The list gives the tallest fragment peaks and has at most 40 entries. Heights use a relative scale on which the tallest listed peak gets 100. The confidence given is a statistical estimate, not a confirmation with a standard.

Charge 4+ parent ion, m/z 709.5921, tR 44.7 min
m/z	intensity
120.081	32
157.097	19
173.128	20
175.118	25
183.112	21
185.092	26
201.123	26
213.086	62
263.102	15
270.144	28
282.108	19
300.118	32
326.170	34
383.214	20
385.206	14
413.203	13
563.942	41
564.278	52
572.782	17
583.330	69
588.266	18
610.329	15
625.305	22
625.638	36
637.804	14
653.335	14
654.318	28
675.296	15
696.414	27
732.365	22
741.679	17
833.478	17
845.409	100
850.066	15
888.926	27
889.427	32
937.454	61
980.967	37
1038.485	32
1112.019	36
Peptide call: LSSPDIFDSPSPEEDKEEHISLAHR
Chance of being right: 99%
Mods: none
Molecular formula: C122H187N33O45
Theoretical neutral mass: 2834.3359 Da
Bond coverage: 16 of 24
Source protein: SH3 domain-containing kinase-binding protein 1 (SH3KBP1, Q96B97)
Residues: 501-525
Species: Homo sapiens
Neutral mass: 2834.339 Da
Order not fixed by the main ion series: L1-S2, D5-I6, P12-E13, E14-D15, K16-E18, S21-L22, A23-H24
Fragment matches: {"175.12": "y1", "383.21": "y3", "583.33": "y5", "696.41": "y6", "833.48": "y7", "610.33": "y10^2", "732.37": "y12^2", "845.41": "y14^2", "563.94": "y14^3", "888.93": "y15^2", "937.45": "y16^2", "625.31": "y16^3", "980.97": "y17^2", "654.32": "y17^3", "1038.49": "y18^2", "1112.02": "y19^2", "741.68": "y19^3", "850.07": "y22^3", "637.80": "y22^4", "201.12": "b2", "385.21": "b4", "183.11": "b2-H2O", "270.14": "b3-H2O", "173.13": "a2", "157.10": "int(SP-CO)", "185.09": "int(SP)", "213.09": "int(PD)", "263.10": "int(FD)", "282.11": "int(SPD-H2O)", "300.12": "int(SPD)", "326.17": "int(PDI)", "413.20": "int(SPDI)", "588.27": "int(PDIFD)", "675.30": "int(PDIFDS)", "120.08": "immonium F", "564.28": "y14^3+i", "625.64": "y16^3+i", "889.43": "y15^2+i"}

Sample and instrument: Sample origin: Homo sapiens. Fragmentation | HCD.